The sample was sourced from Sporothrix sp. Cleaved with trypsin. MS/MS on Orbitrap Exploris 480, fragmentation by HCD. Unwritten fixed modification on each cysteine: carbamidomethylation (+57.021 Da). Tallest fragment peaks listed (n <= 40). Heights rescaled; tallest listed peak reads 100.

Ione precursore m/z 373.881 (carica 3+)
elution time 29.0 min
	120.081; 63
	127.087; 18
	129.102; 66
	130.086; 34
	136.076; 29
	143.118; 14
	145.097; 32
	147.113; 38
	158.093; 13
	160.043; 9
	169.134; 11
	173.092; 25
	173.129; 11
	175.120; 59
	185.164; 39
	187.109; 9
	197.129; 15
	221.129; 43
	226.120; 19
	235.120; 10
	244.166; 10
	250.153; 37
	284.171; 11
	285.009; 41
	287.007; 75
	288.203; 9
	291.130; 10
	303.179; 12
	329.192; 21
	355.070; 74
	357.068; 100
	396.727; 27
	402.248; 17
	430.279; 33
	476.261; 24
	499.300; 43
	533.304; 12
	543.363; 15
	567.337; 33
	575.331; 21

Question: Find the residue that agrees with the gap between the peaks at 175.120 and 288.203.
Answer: It works out to 113.083, which fits leucine or isoleucine (L/I) (residue mass 113.084).

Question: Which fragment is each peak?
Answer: y1 at 175.120; a2 at 185.164; y4 at 430.279; y5 at 567.337; y7++ at 396.727; y1-NH3 at 158.093; y5++ at 284.171; y2 at 288.203

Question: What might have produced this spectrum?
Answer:
1) LVDPQHAAIR [0.99]

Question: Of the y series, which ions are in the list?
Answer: y1, y2, y4, y5 and y7.

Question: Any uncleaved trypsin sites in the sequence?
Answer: It has none.

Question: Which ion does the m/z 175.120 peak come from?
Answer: Peak at m/z 175.120, assigned y1: the last residue (R), charge 1+.